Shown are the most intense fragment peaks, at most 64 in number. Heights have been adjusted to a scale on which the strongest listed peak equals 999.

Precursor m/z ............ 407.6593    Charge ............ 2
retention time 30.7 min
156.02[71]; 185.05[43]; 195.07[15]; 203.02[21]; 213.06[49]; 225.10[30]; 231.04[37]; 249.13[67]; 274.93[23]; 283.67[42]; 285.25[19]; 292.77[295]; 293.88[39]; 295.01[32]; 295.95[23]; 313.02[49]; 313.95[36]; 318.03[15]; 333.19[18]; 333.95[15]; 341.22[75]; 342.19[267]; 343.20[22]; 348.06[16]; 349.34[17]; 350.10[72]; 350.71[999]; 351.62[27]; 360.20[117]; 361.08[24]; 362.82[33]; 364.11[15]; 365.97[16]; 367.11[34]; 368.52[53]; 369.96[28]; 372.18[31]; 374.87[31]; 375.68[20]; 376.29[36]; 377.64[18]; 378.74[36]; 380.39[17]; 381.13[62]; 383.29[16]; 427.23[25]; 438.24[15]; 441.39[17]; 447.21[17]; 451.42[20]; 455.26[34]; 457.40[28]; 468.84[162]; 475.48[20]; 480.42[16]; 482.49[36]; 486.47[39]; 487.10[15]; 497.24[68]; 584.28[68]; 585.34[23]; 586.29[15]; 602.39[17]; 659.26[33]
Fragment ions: {"156.02": "y1 +H", "360.20": "y3 +FG", "497.24": "y4 +H", "292.77": "y5²⁺ +S", "231.04": "b2 +DD", "455.26": "b4 +SH", "659.26": "b6 +FG", "342.19": "y3-H2O", "203.02": "a2", "361.08": "y3+i"}
Best candidate: DDSHFGH - 0.99
Formula: C34H43N11O13 | Monoisotopic mass: 813.3042 Da | Error: -0.2 ppm | Cleavages seen: 4 of 6 | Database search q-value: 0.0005 | Organism: Schizosaccharomyces pombe | Observed mass: 813.304 Da | Residues the ladder does not order: F5-G6

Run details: In terms of species, the sample is from Schizosaccharomyces pombe OY26. Experimental condition: strain: oy26; material: whole cell lysate; extract: in-gel digest with AspN. The peptides result from digestion with Asp-N. Fragment spectra were generated by CID and measured on LTQ Orbitrap Elite. The fragment scans are low resolution (about ±0.5 m/z).